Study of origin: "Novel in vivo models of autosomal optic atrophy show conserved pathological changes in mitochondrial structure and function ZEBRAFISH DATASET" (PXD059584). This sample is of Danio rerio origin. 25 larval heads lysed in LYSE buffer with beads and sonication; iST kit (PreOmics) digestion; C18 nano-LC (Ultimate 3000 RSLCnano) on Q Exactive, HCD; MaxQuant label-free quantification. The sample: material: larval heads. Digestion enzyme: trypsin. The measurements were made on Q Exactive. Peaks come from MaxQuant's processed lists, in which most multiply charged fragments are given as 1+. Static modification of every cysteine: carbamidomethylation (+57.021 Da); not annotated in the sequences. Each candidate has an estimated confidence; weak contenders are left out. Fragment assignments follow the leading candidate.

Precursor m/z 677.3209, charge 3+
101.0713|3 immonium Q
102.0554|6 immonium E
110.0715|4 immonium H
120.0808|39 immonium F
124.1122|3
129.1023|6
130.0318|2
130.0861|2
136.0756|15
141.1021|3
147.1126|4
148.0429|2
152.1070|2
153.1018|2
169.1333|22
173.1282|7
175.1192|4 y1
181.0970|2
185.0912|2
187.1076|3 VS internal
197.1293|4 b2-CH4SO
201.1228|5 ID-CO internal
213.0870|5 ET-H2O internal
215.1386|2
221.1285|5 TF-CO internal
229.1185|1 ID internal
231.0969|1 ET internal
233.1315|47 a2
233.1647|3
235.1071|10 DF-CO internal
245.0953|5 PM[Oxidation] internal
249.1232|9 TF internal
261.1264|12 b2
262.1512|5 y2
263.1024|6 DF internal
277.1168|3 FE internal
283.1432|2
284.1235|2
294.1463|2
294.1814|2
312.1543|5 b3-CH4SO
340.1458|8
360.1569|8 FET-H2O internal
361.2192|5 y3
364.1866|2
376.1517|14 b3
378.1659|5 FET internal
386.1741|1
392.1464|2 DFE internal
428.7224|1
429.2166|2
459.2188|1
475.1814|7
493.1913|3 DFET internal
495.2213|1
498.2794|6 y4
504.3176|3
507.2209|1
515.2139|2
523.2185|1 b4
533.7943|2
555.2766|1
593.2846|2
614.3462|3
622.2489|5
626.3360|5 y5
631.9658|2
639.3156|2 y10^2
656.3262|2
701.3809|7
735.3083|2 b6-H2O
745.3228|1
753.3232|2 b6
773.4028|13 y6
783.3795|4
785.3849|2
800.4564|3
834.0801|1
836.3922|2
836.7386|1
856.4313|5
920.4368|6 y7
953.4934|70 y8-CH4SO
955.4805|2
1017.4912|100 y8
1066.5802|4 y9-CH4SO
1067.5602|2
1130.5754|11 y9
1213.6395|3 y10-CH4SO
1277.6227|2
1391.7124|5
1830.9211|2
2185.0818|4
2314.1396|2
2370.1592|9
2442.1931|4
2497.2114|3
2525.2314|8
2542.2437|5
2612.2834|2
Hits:
  M[Oxidation]IDFETFLPM[Oxidation]FQHVSR | 0.99
Modifications: oxidation on M1 and oxidation on M10 | Elemental formula: C92H136N22O26S2 | Monoisotopic mass: 2028.9438 Da | Intensity explained: 68% | Bonds covered: 13 of 15 | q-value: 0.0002 | Protein match: Myosin light chain 4 (myl4, Q4QRD2) | Species: Danio rerio | Residues the ladder does not order: M1-I2, E5-T6